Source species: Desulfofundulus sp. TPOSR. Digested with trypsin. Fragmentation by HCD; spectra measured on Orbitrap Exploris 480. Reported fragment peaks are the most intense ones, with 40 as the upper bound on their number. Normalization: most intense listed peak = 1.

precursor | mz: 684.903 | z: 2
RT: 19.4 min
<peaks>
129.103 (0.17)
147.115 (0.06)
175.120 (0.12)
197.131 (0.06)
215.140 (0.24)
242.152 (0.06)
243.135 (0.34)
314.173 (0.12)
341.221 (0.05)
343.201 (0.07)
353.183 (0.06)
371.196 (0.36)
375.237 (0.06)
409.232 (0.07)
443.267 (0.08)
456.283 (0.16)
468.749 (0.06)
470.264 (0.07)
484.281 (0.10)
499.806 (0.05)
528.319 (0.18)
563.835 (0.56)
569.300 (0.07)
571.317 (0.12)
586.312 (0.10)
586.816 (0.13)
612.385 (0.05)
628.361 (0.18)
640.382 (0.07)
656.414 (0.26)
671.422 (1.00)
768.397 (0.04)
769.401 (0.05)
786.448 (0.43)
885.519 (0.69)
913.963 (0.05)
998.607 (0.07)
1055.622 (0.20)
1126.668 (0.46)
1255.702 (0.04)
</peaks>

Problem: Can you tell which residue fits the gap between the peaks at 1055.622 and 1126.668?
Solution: It works out to 71.046, which fits alanine (A) (residue mass 71.037).

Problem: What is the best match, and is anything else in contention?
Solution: IEAGIVDPAKVTR
Match probability: 0.99

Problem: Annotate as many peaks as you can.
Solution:
y6: 671.422
y8: 885.519
y11^2+: 563.835
y11: 1126.668
y7: 786.448
b4: 371.196
b2: 243.135
a2: 215.140
y10: 1055.622
y10^2+: 528.319
y12^2+: 628.361
a5: 456.283
b3: 314.173
y1: 175.120
b5: 484.281
y8^2+: 443.267
y9: 998.607
a4: 343.201
b4-18: 353.183
y3: 375.237
int AGI: 242.152
y9^2+: 499.806
int AGIV: 341.221
y12: 1255.702

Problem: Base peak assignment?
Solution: m/z 671.422 is assigned as y6, that is, the last 6 residues (PAKVTR), charge 1+.

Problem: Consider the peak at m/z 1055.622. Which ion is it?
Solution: At m/z 1055.622 the ion is y10, which denotes the last 10 residues (GIVDPAKVTR), charge 1+.

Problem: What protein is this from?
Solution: Chaperonin GroEL (groL, A0A6N7INE3, Desulfofundulus thermobenzoicus), residues 488 to 500; it is shared, with other genes numbering 1.